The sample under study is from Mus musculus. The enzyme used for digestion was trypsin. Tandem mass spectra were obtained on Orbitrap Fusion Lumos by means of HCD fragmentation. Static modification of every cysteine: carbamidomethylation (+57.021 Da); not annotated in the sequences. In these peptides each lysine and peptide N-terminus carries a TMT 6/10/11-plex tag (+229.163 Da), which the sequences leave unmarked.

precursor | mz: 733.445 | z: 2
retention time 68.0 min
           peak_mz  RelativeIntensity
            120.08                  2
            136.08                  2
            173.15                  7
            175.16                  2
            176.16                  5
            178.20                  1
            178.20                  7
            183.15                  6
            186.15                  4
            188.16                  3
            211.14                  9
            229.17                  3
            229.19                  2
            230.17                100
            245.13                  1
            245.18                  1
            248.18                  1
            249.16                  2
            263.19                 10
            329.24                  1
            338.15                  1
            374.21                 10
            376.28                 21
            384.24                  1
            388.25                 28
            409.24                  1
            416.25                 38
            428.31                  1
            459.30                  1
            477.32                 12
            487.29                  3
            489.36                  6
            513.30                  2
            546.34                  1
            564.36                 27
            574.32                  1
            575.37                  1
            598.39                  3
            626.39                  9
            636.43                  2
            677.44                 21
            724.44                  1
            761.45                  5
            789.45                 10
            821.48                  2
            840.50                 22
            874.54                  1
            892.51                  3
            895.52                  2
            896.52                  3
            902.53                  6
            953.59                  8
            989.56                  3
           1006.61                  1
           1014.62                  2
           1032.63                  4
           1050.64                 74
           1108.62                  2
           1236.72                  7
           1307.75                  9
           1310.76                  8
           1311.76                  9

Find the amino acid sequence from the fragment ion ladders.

From precursor m/z 733.445 and charge 2+, the neutral mass comes to 1464.875 Da.

y series, C-terminal residue first, counted from water plus a proton (19.018):
y1 376.28: +357.26 = K(+229.16)
y2 477.32: +101.04 = T
y3 564.36: +87.04 = S
y4 677.44: +113.08 = L/I
y5 840.50: +163.06 = Y
y6 953.59: +113.09 = L/I
y7 1050.64: +97.05 = P
The gap from the last y ion to the whole peptide (MH+) is 415.24, which corresponds to W with the terminal +229.16

From a start of one proton (1.007), the b ions read from the N-terminal end:
b1 416.25: +415.24 = W with the terminal +229.16
b2 513.30: +97.05 = P
b3 626.39: +113.09 = L/I
b4 789.45: +163.06 = Y
b5 902.53: +113.08 = L/I
b6 989.56: +87.03 = S
Last b ion to whole peptide (MH+, less water): 458.31 = possibly K(+229.16) + T (order not shown)

For the matched peptide, WPLYLSTK, the calculated mass is 1464.875 Da. Note that the steps do not separate L from I.

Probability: 99%
Peak identities: 136.08: imm(Y) | 183.15: internal PL-CO | 211.14: internal PL | 230.17: intact tag | 374.21: internal PLY | 376.28: y(1) | 388.25: a(1) | 416.25: b(1) | 477.32: y(2) | 487.29: internal PLYL | 513.30: b(2) | 546.34: y(3)-H2O | 564.36: y(3) | 574.32: internal PLYLS | 598.39: a(3) | 626.39: b(3) | 677.44: y(4) | 724.44: precursor-H2O++ | 761.45: a(4) | 789.45: b(4) | 840.50: y(5) | 874.54: a(5) | 902.53: b(5) | 953.59: y(6) | 989.56: b(6) | 1032.63: y(7)-H2O | 1050.64: y(7)